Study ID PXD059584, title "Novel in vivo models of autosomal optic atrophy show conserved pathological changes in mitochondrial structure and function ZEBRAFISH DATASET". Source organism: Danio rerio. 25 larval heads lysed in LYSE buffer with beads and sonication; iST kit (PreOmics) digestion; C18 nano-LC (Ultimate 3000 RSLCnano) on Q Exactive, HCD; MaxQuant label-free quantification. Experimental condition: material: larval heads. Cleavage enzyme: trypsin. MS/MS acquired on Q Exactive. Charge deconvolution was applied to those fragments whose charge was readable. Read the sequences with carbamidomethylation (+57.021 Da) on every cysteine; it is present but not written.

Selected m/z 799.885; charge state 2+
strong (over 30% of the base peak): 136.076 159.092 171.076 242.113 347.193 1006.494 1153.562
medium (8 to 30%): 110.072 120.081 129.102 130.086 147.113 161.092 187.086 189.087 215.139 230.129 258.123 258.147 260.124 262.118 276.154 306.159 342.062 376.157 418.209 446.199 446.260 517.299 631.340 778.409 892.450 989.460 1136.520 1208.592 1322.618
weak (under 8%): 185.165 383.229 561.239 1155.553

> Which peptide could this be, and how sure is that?
TSAWFNNFNAVAEK - 99%

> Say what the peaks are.
* 147.11 = y1+
* 276.15 = y2+
* 347.19 = y3+
* 446.26 = y4+
* 517.30 = y5+
* 631.34 = y6+
* 778.41 = y7+
* 892.45 = y8+
* 1006.49 = y9+
* 1153.56 = y10+
* 189.09 = b2+
* 260.12 = b3+
* 446.20 = b4+
* 129.10 = y1-H2O+
* 130.09 = y1-NH3+
* 258.15 = y2-H2O+
* 989.46 = y9-NH3+
* 1322.62 = y11-NH3+
* 171.08 = b2-H2O+
* 242.11 = b3-H2O+
* 161.09 = a2+
* 418.21 = a4+
* 230.13 = int(AW-CO)
* 258.12 = int(AW)
* 262.12 = int(FN)
* 120.08 = F immonium
* 159.09 = W immonium

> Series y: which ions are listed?
y1, y2, y3, y4, y5, y6, y7, y8, y9 and y10.

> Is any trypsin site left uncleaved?
The peptide contains none.

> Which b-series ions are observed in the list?
b2, b3 and b4.

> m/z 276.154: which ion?
The peak at m/z 276.154 is y2+: the last 2 residues (EK), charge 1+.